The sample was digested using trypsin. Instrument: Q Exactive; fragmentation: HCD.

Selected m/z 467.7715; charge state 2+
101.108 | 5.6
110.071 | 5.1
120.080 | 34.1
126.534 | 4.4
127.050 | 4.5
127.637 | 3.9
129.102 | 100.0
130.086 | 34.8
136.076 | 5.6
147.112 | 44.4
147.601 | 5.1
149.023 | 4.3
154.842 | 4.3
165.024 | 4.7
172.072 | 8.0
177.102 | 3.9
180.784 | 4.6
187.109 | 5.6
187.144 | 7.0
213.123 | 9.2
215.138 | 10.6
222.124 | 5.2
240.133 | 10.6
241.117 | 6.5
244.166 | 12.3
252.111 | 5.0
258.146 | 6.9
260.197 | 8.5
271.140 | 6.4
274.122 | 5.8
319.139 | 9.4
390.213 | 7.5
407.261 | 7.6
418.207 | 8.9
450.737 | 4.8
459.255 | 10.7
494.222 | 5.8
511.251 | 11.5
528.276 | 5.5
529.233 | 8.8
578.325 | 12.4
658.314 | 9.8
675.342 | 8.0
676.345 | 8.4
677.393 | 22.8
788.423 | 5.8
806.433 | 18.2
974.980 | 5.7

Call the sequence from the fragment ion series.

The neutral mass calculated from the precursor m/z 467.7715 and charge 2+ is 933.528 Da.

y series | from C-terminus | start H2O + H+ (19.018):
y1 147.112: +128.094 = K
y2 260.197: +113.085 = L/I
y3 407.261: +147.064 = F
y5 578.325: +171.064 = a gap, perhaps G + N
y6 677.393: +99.068 = V
y7 806.433: +129.040 = E
The last y ion falls 128.10 short of MH+, which corresponds to K

b series read N-terminus first; origin at a proton (1.007):
b2 258.146: +257.139 = a gap, perhaps E + K, or R + T
b? 528.276: +270.130 = a gap, perhaps N + R
b? 675.342: +147.066 = F
b? 788.423: +113.081 = L/I
Beyond the last b ion, up to the whole peptide (MH+, less water): 128.10 = K

So far the sequence reads KEV<171.064>FLK, with masses in place of the unread parts. L is written for L/I.

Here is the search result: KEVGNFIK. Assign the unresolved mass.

171.064 = GN (calculated 171.064)
Peptide mass: 933.528 Da (calculated).

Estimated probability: 99%
Marked peaks: y1-H2O (129.10), y1 (147.11), y1-NH3 (130.09), F immonium (120.08), y6 (677.39), y7 (806.43), y5 (578.33), b5-NH3 (511.25), precursor-NH3(2+) (459.26), b2-H2O (240.13), b6-NH3 (658.31), internal-GNF (319.14), internal-VGNF (418.21), y2 (260.20), b6 (675.34), internal-GN (172.07), y3 (407.26), b2 (258.15), b2-NH3 (241.12), internal-VGN (271.14), b7 (788.42), a1 (101.11), b5 (528.28)